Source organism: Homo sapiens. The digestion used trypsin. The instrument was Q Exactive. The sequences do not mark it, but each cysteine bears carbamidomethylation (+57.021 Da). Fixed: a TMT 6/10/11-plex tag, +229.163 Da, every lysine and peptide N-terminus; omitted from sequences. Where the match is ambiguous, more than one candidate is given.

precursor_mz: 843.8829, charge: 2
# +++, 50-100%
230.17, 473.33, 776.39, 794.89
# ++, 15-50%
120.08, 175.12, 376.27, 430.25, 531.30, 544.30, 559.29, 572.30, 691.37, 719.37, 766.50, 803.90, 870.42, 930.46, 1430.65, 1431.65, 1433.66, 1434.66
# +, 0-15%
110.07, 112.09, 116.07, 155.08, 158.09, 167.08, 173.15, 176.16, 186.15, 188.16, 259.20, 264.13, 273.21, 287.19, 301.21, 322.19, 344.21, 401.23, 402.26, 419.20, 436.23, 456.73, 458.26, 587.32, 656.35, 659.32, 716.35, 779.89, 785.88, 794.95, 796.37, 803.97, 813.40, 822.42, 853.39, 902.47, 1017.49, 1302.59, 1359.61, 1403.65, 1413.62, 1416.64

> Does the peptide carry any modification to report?
Yes. Reportable: phosphorylation on S12.

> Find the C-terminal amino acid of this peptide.
Arginine [R].

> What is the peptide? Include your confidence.
GGGGNFGPGPGS[+79.9663]NFR
Probability correct: 99%
Next best: none

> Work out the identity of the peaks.
175.12  y1
322.19  y2
436.23  y3
287.19  b1
344.21  b2
401.23  b3
458.26  b4
572.30  b5
719.37  b6
776.39  b7
930.46  b9
158.09  y1-NH3
419.20  y3-NH3
659.32  y6-H3PO4
716.35  y7-H3PO4
813.40  y8-H3PO4
870.42  y9-H3PO4
1017.49  y10-H3PO4
1302.59  y14-H3PO4
259.20  a1
544.30  a5
691.37  a6
902.47  a9
794.89  p-H3PO4++
112.09  Imm-R-NH3
120.08  Imm-F
230.17  intact tag

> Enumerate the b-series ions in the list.
b1, b2, b3, b4, b5, b6, b7 and b9.